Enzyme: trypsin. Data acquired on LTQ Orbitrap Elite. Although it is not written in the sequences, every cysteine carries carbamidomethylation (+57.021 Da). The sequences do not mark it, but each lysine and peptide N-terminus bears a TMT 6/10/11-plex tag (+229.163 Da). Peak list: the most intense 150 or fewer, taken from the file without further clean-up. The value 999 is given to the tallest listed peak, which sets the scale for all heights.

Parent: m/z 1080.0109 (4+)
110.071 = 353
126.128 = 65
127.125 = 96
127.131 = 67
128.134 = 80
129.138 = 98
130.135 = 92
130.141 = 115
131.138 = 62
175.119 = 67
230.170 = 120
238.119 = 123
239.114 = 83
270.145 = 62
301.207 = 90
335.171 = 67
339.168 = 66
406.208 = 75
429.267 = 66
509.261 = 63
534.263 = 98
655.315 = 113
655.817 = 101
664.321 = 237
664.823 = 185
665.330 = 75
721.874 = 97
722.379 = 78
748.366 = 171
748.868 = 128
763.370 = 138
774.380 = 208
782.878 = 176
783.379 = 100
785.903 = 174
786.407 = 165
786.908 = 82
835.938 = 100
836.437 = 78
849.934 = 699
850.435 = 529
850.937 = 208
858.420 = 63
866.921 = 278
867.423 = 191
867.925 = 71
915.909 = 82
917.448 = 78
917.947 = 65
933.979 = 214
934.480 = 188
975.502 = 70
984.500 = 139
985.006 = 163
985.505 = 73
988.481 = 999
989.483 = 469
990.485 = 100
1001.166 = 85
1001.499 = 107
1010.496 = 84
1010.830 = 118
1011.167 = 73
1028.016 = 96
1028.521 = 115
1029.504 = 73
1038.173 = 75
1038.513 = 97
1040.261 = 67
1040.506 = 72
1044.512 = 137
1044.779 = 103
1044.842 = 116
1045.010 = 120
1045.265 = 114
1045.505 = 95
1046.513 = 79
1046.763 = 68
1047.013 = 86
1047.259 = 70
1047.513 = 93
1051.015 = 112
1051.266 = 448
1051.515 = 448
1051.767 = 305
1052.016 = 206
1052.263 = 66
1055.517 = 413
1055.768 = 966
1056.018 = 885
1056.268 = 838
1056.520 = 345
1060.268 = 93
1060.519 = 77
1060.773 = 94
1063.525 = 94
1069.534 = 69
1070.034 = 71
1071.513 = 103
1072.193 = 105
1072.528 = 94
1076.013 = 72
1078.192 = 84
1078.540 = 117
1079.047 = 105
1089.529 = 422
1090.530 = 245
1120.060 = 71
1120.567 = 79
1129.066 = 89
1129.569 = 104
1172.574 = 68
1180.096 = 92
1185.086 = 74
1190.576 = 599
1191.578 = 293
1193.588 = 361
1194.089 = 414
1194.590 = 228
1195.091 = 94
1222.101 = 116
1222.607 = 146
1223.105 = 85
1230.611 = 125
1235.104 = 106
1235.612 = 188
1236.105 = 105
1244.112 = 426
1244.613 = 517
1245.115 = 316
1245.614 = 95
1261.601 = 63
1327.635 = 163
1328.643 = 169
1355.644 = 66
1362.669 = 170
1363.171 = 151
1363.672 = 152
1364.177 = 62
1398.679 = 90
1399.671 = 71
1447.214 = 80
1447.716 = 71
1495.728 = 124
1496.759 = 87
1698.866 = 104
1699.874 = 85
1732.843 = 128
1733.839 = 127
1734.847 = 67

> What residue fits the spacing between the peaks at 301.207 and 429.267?
Here the gap is 128.060, a match for glutamine (Q) with its residue mass of 128.059.

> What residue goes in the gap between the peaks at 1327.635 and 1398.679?
The gap comes to 71.044. The residue that fits is alanine (A), residue mass 71.037.

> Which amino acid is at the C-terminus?
Arginine [R].

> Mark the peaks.
imm H 110.071, reporter 126.128, reporter 127.125, reporter 127.131, reporter 128.134, reporter 129.138, reporter 130.135, reporter 130.141, reporter 131.138, y1 175.119, whole tag 230.170, int. HT 239.114, int. PAT 270.145, b1 301.207, b2 429.267, b7++ 509.261, y5 534.263, y12-H2O++ 655.315, y12-H2O++ isotope 655.817, y12++ 664.321, y12++ isotope 664.823, y12++ 2nd isotope 665.330, b11++ 721.874, b11++ isotope 722.379, y14++ 748.366, y14++ isotope 748.868, y7 763.370, b5 774.380, y15-H3PO4++ 782.878, y15-H3PO4++ isotope 783.379, b12++ 785.903, b12++ isotope 786.407, b12++ 2nd isotope 786.908, b13++ 849.934, b13++ isotope 850.435, b13++ 2nd isotope 850.937, y17-H3PO4++ 866.921, y17-H3PO4++ isotope 867.423, y17-H3PO4++ 2nd isotope 867.925, y17++ 915.909, y18-H3PO4++ 917.448, y18-H3PO4++ isotope 917.947, b15++ 933.979, b15++ isotope 934.480, b16-H2O++ 975.502, b16++ 984.500, b16++ isotope 985.006, b16++ 2nd isotope 985.505, y9 988.481, y9 isotope 989.483, y9 2nd isotope 990.485, b17++ 1028.016, b17++ isotope 1028.521, prec-H3PO4++++ 1055.517, prec-H3PO4++++ isotope 1055.768, prec-H3PO4++++ 2nd isotope 1056.018, prec-H3PO4++++ 3rd isotope 1056.268, b18-H2O++ 1069.534, b18-H2O++ isotope 1070.034, y10-H2O 1071.513, y10 1089.529, y10 isotope 1090.530, b19-H2O++ 1120.060, b19-H2O++ isotope 1120.567, b19++ 1129.066, b19++ isotope 1129.569, y11-H2O 1172.574, y11 1190.576, y11 isotope 1191.578, b20++ 1193.588, b20++ isotope 1194.089, b20++ 2nd isotope 1194.590, b20++ 3rd isotope 1195.091, b21-H2O++ 1235.104, b21-H2O++ isotope 1235.612, b21-H2O++ 2nd isotope 1236.105, b21++ 1244.112, b21++ isotope 1244.613, b21++ 2nd isotope 1245.115, b21++ 3rd isotope 1245.614, y12 1327.635, y12 isotope 1328.643, b24-H3PO4++ 1362.669, b24-H3PO4++ isotope 1363.171, b24-H3PO4++ 2nd isotope 1363.672, b24-H3PO4++ 3rd isotope 1364.177, y13 1398.679, y13 isotope 1399.671, y14 1495.728, b13 1698.866, b13 isotope 1699.874, y17-H3PO4 1732.843, y17-H3PO4 isotope 1733.839, y17-H3PO4 2nd isotope 1734.847

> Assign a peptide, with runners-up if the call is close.
AQSEESRPQSLQQPATSTTETPAS[Phospho]PAHTTPQTQNTSGR
Estimated confidence: almost certain
Runners-up: none

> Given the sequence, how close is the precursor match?
With a calculated m/z of 1080.0109, the error comes to 0.0 ppm.

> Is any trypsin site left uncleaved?
None.